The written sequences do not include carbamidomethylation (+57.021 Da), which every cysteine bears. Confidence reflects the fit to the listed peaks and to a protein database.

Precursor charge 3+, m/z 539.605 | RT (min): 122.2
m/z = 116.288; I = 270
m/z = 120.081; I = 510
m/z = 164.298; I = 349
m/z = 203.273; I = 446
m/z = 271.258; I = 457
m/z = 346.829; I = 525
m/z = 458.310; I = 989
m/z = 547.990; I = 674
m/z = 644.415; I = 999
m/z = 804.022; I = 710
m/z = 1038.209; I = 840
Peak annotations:
- imm. F, 120.081
- y4+, 458.310
- y6+, 644.415
Putative peptide: ESFLDYAM(ox)SVIVAR
Confidence: 60%
Precursor neutral mass: 1615.793 Da

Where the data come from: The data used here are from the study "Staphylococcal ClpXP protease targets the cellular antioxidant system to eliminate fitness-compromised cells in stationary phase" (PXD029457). The material is from Staphylococcus aureus. Protease for the digest: trypsin. Measured on Orbitrap Fusion Lumos.